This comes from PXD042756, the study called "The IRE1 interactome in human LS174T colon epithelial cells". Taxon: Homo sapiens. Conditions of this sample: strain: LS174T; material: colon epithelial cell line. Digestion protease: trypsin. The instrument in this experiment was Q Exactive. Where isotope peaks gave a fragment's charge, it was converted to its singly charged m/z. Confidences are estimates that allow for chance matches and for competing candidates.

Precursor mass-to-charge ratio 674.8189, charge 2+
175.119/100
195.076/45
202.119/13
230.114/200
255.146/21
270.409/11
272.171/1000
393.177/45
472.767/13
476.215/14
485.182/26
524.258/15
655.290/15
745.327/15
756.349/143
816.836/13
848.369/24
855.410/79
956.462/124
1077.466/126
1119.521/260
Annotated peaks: 175.119 = y(1) +R | 272.171 = y(2) +P | 524.258 = y(4) +HD | 655.290 = y(5) +M | 756.349 = y(6) +T | 855.410 = y(7) +V | 956.462 = y(8) +T | 1119.521 = y(9) +Y | 230.114 = b(2) +TQ | 393.177 = b(3) +Y | 1077.466 = b(9) | 255.146 = y(2)-NH3 | 476.215 = b(4)-H2O | 202.119 = a(2) | 485.182 = internal-TMHD
Best hit: TQYTVTMHDPR
Probability: 99%
Species: Homo sapiens
Precursor neutral mass: 1347.623 Da